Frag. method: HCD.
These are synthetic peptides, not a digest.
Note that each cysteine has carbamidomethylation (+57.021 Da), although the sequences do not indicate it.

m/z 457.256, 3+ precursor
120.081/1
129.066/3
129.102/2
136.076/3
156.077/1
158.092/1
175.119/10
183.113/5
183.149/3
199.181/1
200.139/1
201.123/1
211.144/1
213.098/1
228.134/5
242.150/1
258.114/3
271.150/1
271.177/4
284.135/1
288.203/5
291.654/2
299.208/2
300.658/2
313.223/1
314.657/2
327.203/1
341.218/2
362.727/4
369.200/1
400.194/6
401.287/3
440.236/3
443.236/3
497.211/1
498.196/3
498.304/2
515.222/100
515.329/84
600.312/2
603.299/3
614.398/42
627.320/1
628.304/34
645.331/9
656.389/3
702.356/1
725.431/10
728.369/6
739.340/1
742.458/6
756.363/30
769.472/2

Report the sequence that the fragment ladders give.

The neutral mass is 1368.746 Da for the 3+ precursor at m/z 457.256.

Here is the y series, read from the C-terminus and starting from water plus a proton (19.018):
y1 175.119: +156.101 = R
y2 288.203: +113.084 = L/I
y3 401.287: +113.084 = L/I
y(n) 515.329: +114.042 = a mass that would fit N, or G + G
y(n) 614.398: +99.069 = V
y(n) 742.458: +128.060 = Q
End of the y ladder to MH+: 627.30 = a gap that this step does not resolve

We read the b series from the N-terminus, starting from a proton (1.007):
b2 271.150: +270.143 = a mass that would fit N + R
b3 400.194: +129.044 = E
b4 515.222: +115.028 = D
b5 628.304: +113.082 = L/I
b6 756.363: +128.059 = Q

Sequence with mass gaps: <gap 270.143>EDLQV<gap 114.042>LLR. Mass does not tell L from I, so L stands for either.

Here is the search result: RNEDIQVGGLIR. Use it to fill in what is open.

The gap of 270.143 is RN, calculated 270.144.
The gap of 114.042 is GG, calculated 114.043.
Peptide mass: 1368.747 Da (calculated).

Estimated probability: 99%
Peak labels: 175.12 -> y1, 288.20 -> y2, 401.29 -> y3, 515.33 -> y5, 614.40 -> y6, 742.46 -> y7, 271.15 -> b2, 400.19 -> b3, 515.22 -> b4, 258.11 -> b4^2, 628.30 -> b5, 314.66 -> b5^2, 756.36 -> b6, 158.09 -> y1-NH3, 271.18 -> y2-NH3, 498.30 -> y5-NH3, 725.43 -> y7-NH3, 497.21 -> b4-H2O, 498.20 -> b4-NH3, 739.34 -> b6-NH3, 600.31 -> a5, 728.37 -> a6, 200.14 -> internal QV-CO, 228.13 -> internal QV, 242.15 -> internal IQ, 327.20 -> internal VGGL, 341.22 -> internal IQV